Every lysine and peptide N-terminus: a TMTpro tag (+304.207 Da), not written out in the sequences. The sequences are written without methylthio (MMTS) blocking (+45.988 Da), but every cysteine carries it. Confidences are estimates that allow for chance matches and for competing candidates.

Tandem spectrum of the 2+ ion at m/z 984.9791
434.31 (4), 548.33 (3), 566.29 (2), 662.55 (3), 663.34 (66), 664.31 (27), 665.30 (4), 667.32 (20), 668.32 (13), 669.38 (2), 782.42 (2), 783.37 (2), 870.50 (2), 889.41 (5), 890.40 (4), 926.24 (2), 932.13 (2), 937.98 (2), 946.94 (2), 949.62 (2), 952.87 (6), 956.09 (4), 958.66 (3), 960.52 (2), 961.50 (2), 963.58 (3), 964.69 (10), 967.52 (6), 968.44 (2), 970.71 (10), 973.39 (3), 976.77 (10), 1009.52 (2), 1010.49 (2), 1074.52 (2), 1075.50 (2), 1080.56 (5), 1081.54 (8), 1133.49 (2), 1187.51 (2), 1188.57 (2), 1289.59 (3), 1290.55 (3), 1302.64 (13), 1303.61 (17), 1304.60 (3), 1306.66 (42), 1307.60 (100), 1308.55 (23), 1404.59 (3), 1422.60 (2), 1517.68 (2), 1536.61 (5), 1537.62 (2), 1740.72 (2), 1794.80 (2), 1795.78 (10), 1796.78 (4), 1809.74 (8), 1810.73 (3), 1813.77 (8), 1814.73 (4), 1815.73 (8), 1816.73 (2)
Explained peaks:
m/z 566.29: y4
m/z 667.32: y5 +T
m/z 782.42: y6 +D
m/z 1080.56: y9 +ANI
m/z 1306.66: y11 +PE
m/z 434.31: b1 +E
m/z 663.34: b3 +ND
m/z 889.41: b5 +PE
m/z 960.52: b6 +A
m/z 1074.52: b7 +N
m/z 1302.64: b9 +ID
m/z 1289.59: y11-NH3
m/z 1404.59: y12-NH3
m/z 1517.68: y13-H2O
m/z 976.77: precursor-NH3^2
m/z 664.31: b3 M+1
m/z 1290.55: y11-NH3 M+1
Leading candidate: ENDPEANIDTIYDR, probability 99%
Theoretical neutral mass: 1967.9397 Da
Explained intensity: 40%
Cleavages seen: 8 of 13
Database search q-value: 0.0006
Neutral mass: 1967.944 Da
Order taken from the database: N2-D3, P4-E5, I11-R14

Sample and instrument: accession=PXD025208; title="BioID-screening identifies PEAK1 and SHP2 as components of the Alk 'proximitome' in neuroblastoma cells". The material is from Homo sapiens. The study used BioID proximity labelling to identify proteins near the receptor tyrosine kinase ALK in neuroblastoma cells. Cells expressing inducible ALK-BirA* fusions were stimulated with ALKAL ligands with or without the ALK inhibitor lorlatinib. Biotinylated proteins were pulled down and quantified by TMT multiplexing. Conditions of this sample: strain: neuroblastoma cell line expressing inducible ALK-BirA*; material: cells; extract: streptavidin pull-down of biotinylated proteins. Digestion of the proteins employed trypsin. Acquisition: CID on Orbitrap Fusion Lumos. The fragment scans are low resolution (about ±0.5 m/z).